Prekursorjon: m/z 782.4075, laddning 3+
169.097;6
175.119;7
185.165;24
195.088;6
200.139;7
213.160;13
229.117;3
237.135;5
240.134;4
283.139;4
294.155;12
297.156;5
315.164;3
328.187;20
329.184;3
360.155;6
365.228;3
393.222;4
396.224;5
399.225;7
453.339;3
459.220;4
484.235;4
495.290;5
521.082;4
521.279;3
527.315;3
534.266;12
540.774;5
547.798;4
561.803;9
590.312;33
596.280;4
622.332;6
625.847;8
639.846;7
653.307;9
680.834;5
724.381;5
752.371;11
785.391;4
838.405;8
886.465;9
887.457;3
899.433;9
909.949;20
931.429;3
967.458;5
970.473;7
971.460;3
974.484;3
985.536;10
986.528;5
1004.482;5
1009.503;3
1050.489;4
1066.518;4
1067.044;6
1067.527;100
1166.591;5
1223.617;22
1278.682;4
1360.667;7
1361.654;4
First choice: VLDAKPFDVHGVPANYTAQFR
Chance of being right: 99%
PTMs: none; Precursor error: +1.8 ppm; Explained intensity: 78%; Backbone bonds with an ion: 15 of 20; From protein: Membrane protein (MXAN_6520, Q1CY80); Position in protein: 618-638; Species: Myxococcus xanthus; Measured neutral mass: 2344.201 Da; Residues the ladder does not order: V1-L2, P6-D8, A18-F20
Peaks accounted for: 169.097: internal PA, 175.119: y1, 185.165: a2, 195.088: internal HG, 200.139: internal AK, 213.160: b2, 229.117: internal LD, 237.135: internal VH, 283.139: internal PAN, 294.155: internal VHG, 315.164: internal DAK, 328.187: b3, 360.155: internal PFD, 393.222: internal VHGV, 399.225: b4, 521.279: y4, 527.315: b5, 534.266: y9++, 561.803: b10++, 590.312: b11++, 596.280: internal PFDVH, 622.332: y5, 639.846: b12++, 653.307: internal PFDVHG, 680.834: y12++, 785.391: y6, 886.465: b8, 899.433: y7, 909.949: y16++, 970.473: y8, 985.536: b9, 1009.503: y18++, 1050.489: y9-NH3, 1067.527: y9, 1166.591: y10, 1223.617: y11, 1278.682: b12, 1360.667: y12

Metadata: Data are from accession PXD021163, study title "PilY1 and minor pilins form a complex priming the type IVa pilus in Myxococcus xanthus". Source species: Myxococcus xanthus DK 1622. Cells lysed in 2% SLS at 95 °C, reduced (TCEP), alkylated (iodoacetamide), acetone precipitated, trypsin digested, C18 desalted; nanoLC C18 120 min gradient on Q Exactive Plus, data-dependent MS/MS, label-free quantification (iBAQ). Experimental condition: strain: DK1622 derivative. The proteins were cleaved with trypsin.